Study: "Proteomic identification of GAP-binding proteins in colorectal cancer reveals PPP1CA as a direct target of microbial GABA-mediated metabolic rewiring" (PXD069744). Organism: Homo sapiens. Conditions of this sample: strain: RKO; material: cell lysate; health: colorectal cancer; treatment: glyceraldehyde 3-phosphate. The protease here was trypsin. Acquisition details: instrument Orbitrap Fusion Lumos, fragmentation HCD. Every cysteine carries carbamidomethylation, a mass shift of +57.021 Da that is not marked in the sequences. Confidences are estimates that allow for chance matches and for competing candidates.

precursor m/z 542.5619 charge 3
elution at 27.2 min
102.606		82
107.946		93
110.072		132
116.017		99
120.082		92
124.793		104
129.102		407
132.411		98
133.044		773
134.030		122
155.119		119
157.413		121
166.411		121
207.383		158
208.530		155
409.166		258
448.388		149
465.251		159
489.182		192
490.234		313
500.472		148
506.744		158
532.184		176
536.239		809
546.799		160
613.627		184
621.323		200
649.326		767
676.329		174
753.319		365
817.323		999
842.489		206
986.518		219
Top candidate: KYEDICPSTHNM(+15.99)D
Confidence in the match: 85%
Competing matches: nothing close
Molecular formula: C66H100N18O26S2
Monoisotopic mass: 1624.6498 Da
Precursor error: +8.7 ppm
Bonds covered: 4 of 12
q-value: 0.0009
Precursor neutral mass: 1624.664 Da
Stretches of unproven order: K1-D4, P7-T9, H10-D13
Interpreted peaks:
532.184 → y4
817.323 → y7
409.166 → y7++
489.182 → y8++
536.239 → b4
649.326 → b5
753.319 → y7-CH4SO
110.072 → imm H
133.044 → imm C(cam)